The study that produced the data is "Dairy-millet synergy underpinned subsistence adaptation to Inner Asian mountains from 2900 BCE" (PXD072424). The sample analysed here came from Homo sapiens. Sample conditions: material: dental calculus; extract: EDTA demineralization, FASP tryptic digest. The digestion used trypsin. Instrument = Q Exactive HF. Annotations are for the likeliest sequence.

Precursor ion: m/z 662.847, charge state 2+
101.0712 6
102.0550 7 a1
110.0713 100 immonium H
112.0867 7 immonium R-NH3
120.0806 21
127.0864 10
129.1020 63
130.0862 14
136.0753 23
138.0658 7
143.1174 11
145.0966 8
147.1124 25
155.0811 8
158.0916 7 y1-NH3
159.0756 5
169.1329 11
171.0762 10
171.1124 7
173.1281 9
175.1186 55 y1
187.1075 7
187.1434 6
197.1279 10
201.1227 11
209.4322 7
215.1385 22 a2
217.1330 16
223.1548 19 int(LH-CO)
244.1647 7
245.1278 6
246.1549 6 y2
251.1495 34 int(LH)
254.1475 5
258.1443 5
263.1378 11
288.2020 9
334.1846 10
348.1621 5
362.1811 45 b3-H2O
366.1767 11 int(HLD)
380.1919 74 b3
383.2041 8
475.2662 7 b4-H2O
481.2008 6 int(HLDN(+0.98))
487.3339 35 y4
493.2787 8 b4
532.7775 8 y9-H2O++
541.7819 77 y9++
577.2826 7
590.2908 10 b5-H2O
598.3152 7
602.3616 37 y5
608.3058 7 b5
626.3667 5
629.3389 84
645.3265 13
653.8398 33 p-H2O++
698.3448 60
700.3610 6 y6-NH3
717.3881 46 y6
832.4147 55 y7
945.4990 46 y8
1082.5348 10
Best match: ELHLDN(+0.98)N(+0.98)KLAR
Chance of being right: 0.99
Modified residues: deamidation on N6 and deamidation on N7; Theoretical neutral mass: 1323.6783 Da; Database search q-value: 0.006; Protein: Biglycan (BGN, P21810); Protein positions: 281-291; Measured neutral mass: 1323.679 Da